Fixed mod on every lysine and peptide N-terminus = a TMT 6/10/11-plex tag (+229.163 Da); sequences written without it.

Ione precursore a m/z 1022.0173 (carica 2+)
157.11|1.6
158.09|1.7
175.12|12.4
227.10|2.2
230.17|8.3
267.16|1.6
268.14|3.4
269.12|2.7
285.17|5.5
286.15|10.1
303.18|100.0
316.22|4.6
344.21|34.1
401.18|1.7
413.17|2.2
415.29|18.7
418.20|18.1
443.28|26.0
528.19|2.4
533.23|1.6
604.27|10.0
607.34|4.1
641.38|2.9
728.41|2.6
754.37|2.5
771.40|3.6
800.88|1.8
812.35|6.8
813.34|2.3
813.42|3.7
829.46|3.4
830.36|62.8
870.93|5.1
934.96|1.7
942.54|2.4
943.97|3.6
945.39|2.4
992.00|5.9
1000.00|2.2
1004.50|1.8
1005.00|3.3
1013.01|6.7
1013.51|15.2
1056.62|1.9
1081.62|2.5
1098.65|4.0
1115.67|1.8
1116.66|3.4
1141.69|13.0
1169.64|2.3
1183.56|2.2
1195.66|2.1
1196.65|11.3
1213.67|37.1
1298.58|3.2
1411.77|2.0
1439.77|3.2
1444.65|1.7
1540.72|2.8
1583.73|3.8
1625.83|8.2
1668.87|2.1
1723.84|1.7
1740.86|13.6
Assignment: NVPTSTLRDPEADDQR
Reliability: 99%
Modifications: only the fixed ones | Chemical formula: C81[13C]4H140N25[15N]O32 | Theoretical neutral mass: 2042.0232 Da | Precursor error: -1.5 ppm | Matched intensity: 89% | Bonds covered: 13 of 15 | Protein's organism: Drosophila melanogaster | Neutral mass: 2042.020 Da | Stretches of unproven order: P3-T4, P10-E11
What each peak is:
ion	m/z
y1-H2O	157.11
y1-NH3	158.09
y1	175.12
int PE	227.10
whole tag	230.17
y2-H2O	285.17
y2-NH3	286.15
y2	303.18
a1	316.22
b1	344.21
y3-NH3	401.18
int DPEA	413.17
a2	415.29
y3	418.20
b2	443.28
int PEADD	528.19
y4	533.23
y5	604.27
b9++	607.34
b4	641.38
b5	728.41
y14++	800.88
y7-H2O	812.35
y7-NH3	813.34
b13++	813.42
b6	829.46
y7	830.36
b14++	870.93
b15++	934.96
b7	942.54
y8	945.39
p-H2O++	1013.01
p-NH3++	1013.51
b8-NH3	1081.62
b8	1098.65
b9-H2O	1195.66
b9-NH3	1196.65
b9	1213.67
y11-NH3	1298.58
a11	1411.77
b11	1439.77
y14-NH3	1583.73
b13	1625.83
b14-NH3	1723.84
b14	1740.86

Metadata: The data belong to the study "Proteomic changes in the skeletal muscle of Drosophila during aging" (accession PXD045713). Species of origin: Drosophila melanogaster. Experimental condition: run type: fraction series; strain: w1118; material: thorax (skeletal muscle), male; mixed conditions: age 1 week and 8 weeks; fraction: 4. Enzyme: trypsin. Fragmentation: HCD; instrument: Orbitrap Fusion.